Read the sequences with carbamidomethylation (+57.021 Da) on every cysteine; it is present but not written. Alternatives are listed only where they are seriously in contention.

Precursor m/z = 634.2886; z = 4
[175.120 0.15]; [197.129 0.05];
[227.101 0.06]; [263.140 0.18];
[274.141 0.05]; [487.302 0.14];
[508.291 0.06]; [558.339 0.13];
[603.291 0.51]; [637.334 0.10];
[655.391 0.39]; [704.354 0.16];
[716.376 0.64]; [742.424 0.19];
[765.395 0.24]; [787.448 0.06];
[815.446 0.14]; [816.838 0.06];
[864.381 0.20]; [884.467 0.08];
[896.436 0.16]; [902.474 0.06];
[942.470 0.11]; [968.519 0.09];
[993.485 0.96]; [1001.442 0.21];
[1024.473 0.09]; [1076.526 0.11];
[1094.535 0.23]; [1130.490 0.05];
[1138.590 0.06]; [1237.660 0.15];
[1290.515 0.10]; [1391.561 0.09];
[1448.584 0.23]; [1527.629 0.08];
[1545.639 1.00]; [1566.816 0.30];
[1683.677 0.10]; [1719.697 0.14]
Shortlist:
1. SRPFDLVSSPGTCEHCAGGCAIR (confidence 0.99)
PTMs: only the fixed ones
Formula: C103H164N34O35S3
Monoisotopic mass: 2533.1260 Da
Backbone bonds with an ion: 13 of 22
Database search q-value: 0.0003
Source protein: NADH-quinone oxidoreductase (nqo5, A0ABY3Z3B9)
Protein positions: 233-255
Protein's organism: Streptomyces rimosus
Fragment assignments:
175.120: y(1)
274.141: VSS internal
603.291: b(5)
704.354: y(7)
716.376: b(6)
787.448: a(7)
815.446: b(7)
816.838: y(15)^2+
864.381: y(8)
884.467: b(8)-H2O
902.474: b(8)
1001.442: y(9)
1130.490: y(10)
1290.515: y(11)
1391.561: y(12)
1448.584: y(13)
1527.629: y(14)-H2O
1545.639: y(14)
1719.697: y(16)

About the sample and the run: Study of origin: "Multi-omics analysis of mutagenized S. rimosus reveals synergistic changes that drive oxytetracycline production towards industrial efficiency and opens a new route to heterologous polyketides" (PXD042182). The sample analysed here came from Streptomyces rimosus subsp. rimosus. Experimental condition: material: cells. The peptides come from proteins digested with trypsin. Instrument of acquisition: Q Exactive HF. Fragment m/z values are singly charged equivalents where a charge could be assigned, and as recorded otherwise.